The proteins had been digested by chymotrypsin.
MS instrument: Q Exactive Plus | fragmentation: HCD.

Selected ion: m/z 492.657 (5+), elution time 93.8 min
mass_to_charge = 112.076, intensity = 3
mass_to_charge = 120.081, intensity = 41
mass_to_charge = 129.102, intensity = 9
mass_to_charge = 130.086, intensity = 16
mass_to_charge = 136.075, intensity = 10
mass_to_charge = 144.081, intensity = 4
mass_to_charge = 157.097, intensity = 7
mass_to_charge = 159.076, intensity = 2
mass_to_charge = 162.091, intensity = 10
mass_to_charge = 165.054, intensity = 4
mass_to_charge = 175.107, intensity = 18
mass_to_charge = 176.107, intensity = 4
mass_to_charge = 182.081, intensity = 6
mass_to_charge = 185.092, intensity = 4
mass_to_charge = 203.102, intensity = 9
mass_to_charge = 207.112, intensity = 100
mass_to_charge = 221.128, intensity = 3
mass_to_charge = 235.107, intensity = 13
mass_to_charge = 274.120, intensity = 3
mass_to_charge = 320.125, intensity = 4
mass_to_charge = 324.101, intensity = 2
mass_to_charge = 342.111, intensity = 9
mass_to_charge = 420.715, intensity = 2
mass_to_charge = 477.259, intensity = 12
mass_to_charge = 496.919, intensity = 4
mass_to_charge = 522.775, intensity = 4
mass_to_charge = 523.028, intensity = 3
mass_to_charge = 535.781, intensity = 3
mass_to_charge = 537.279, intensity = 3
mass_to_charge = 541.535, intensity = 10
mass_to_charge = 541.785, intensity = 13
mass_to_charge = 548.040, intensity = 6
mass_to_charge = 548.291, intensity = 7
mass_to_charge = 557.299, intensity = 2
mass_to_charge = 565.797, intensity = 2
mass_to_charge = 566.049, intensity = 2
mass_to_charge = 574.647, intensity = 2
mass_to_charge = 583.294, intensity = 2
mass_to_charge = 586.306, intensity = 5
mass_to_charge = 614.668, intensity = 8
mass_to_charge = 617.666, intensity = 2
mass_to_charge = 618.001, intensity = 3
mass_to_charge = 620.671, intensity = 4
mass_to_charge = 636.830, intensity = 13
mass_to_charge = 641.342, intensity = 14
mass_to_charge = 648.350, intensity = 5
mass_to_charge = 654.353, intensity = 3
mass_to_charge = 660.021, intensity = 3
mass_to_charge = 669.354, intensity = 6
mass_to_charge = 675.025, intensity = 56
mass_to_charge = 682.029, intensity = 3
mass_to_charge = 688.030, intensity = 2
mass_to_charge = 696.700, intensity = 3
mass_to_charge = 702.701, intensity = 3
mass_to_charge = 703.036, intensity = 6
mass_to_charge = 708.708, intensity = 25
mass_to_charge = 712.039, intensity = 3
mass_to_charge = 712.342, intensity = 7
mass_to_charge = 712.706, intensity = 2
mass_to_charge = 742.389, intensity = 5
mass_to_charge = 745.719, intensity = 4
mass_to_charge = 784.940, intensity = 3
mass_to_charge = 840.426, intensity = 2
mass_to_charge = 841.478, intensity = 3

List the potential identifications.
1. SFTTTAEREIVRDIKEKLC(+57.02)Y (prob. 0.99)

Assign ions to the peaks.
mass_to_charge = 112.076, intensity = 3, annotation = unknown
mass_to_charge = 120.081, intensity = 41, annotation = imm F
mass_to_charge = 129.102, intensity = 9, annotation = unknown
mass_to_charge = 130.086, intensity = 16, annotation = unknown
mass_to_charge = 136.075, intensity = 10, annotation = imm Y
mass_to_charge = 144.081, intensity = 4, annotation = unknown
mass_to_charge = 157.097, intensity = 7, annotation = unknown
mass_to_charge = 159.076, intensity = 2, annotation = unknown
mass_to_charge = 162.091, intensity = 10, annotation = unknown
mass_to_charge = 165.054, intensity = 4, annotation = unknown
mass_to_charge = 175.107, intensity = 18, annotation = internal TT-CO
mass_to_charge = 176.107, intensity = 4, annotation = unknown
mass_to_charge = 182.081, intensity = 6, annotation = y1+
mass_to_charge = 185.092, intensity = 4, annotation = internal TT-H2O
mass_to_charge = 203.102, intensity = 9, annotation = internal TT
mass_to_charge = 207.112, intensity = 100, annotation = a2+
mass_to_charge = 221.128, intensity = 3, annotation = unknown
mass_to_charge = 235.107, intensity = 13, annotation = b2+
mass_to_charge = 274.120, intensity = 3, annotation = internal LC(+57.02)
mass_to_charge = 320.125, intensity = 4, annotation = unknown
mass_to_charge = 324.101, intensity = 2, annotation = y2-H2O+
mass_to_charge = 342.111, intensity = 9, annotation = y2+
mass_to_charge = 420.715, intensity = 2, annotation = y6++
mass_to_charge = 477.259, intensity = 12, annotation = y7++
mass_to_charge = 496.919, intensity = 4, annotation = unknown
mass_to_charge = 522.775, intensity = 4, annotation = unknown
mass_to_charge = 523.028, intensity = 3, annotation = unknown
mass_to_charge = 535.781, intensity = 3, annotation = unknown
mass_to_charge = 537.279, intensity = 3, annotation = unknown
mass_to_charge = 541.535, intensity = 10, annotation = unknown
mass_to_charge = 541.785, intensity = 13, annotation = unknown
mass_to_charge = 548.040, intensity = 6, annotation = unknown
mass_to_charge = 548.291, intensity = 7, annotation = unknown
mass_to_charge = 557.299, intensity = 2, annotation = unknown
mass_to_charge = 565.797, intensity = 2, annotation = unknown
mass_to_charge = 566.049, intensity = 2, annotation = unknown
mass_to_charge = 574.647, intensity = 2, annotation = y13+++
mass_to_charge = 583.294, intensity = 2, annotation = y4+
mass_to_charge = 586.306, intensity = 5, annotation = unknown
mass_to_charge = 614.668, intensity = 8, annotation = unknown
mass_to_charge = 617.666, intensity = 2, annotation = y14+++
mass_to_charge = 618.001, intensity = 3, annotation = y14+++ isotope
mass_to_charge = 620.671, intensity = 4, annotation = unknown
mass_to_charge = 636.830, intensity = 13, annotation = unknown
mass_to_charge = 641.342, intensity = 14, annotation = y15+++
mass_to_charge = 648.350, intensity = 5, annotation = unknown
mass_to_charge = 654.353, intensity = 3, annotation = unknown
mass_to_charge = 660.021, intensity = 3, annotation = unknown
mass_to_charge = 669.354, intensity = 6, annotation = unknown
mass_to_charge = 675.025, intensity = 56, annotation = y16+++
mass_to_charge = 682.029, intensity = 3, annotation = unknown
mass_to_charge = 688.030, intensity = 2, annotation = unknown
mass_to_charge = 696.700, intensity = 3, annotation = unknown
mass_to_charge = 702.701, intensity = 3, annotation = unknown
mass_to_charge = 703.036, intensity = 6, annotation = unknown
mass_to_charge = 708.708, intensity = 25, annotation = y17+++
mass_to_charge = 712.039, intensity = 3, annotation = unknown
mass_to_charge = 712.342, intensity = 7, annotation = unknown
mass_to_charge = 712.706, intensity = 2, annotation = unknown
mass_to_charge = 742.389, intensity = 5, annotation = y18+++
mass_to_charge = 745.719, intensity = 4, annotation = unknown
mass_to_charge = 784.940, intensity = 3, annotation = unknown
mass_to_charge = 840.426, intensity = 2, annotation = y6+
mass_to_charge = 841.478, intensity = 3, annotation = unknown

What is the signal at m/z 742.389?
For m/z 742.389, the assignment is y18+++: the last 18 residues (TTTAEREIVRDIKEKLCY), charge 3+.

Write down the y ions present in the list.
y1, y2, y4, y6, y7, y13, y14, y15, y16, y17 and y18.